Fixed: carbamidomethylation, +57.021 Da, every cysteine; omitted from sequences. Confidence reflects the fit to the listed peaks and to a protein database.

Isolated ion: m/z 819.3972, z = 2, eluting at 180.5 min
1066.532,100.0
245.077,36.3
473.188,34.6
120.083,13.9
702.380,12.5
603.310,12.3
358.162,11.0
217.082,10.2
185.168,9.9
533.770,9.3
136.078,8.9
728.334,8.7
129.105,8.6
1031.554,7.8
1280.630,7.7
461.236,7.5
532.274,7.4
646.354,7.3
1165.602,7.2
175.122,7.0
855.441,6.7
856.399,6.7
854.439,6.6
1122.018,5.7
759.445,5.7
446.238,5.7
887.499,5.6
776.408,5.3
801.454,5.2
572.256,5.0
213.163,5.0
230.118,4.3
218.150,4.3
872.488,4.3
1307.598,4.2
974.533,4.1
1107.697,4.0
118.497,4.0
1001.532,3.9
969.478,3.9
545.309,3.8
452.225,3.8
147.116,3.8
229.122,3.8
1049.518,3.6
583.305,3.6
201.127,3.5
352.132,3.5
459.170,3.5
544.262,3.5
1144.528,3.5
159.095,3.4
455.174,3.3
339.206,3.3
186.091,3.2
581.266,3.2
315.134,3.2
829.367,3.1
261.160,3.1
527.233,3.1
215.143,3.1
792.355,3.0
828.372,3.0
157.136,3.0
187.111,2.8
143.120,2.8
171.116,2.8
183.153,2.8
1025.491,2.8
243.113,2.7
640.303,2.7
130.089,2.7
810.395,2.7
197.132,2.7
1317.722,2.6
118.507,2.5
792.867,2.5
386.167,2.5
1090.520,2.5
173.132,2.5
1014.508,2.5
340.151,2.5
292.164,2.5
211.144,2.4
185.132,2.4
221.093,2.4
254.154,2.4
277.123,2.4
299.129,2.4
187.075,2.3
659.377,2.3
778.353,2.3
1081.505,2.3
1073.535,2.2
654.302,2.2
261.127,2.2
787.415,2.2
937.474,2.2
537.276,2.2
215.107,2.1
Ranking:
1) DELDVPLQFENYR (99%)
Modifications: none | Formula: C73H108N18O25 | Theoretical neutral mass: 1636.7733 Da | Bond coverage: 9 of 12 | Stretches of unproven order: D1-E2, N11-R13
What each peak is: {"immonium F": 120.083, "immonium Y": 136.078, "int(PL)": 211.144, "a2": 217.082, "b2": 245.077, "b3-H2O": 340.151, "b3": 358.162, "y3": 452.225, "b4-H2O": 455.174, "b4": 473.188, "y8^2": 533.770, "a5": 544.262, "b5": 572.256, "y4": 581.266, "y9^2": 583.305, "y5": 728.334, "p-H2O^2": 810.395, "y6": 856.399, "y7": 969.478, "y8": 1066.532, "y9": 1165.602, "y10": 1280.630}

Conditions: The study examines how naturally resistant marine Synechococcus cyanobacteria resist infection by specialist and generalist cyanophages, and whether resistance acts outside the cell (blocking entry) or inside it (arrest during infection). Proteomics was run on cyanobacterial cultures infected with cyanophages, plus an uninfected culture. Recorded for this sample: organism: Synechococcus; treatment: cyanophage infection. The enzyme used for digestion was trypsin. Acquired on Q Exactive with HCD.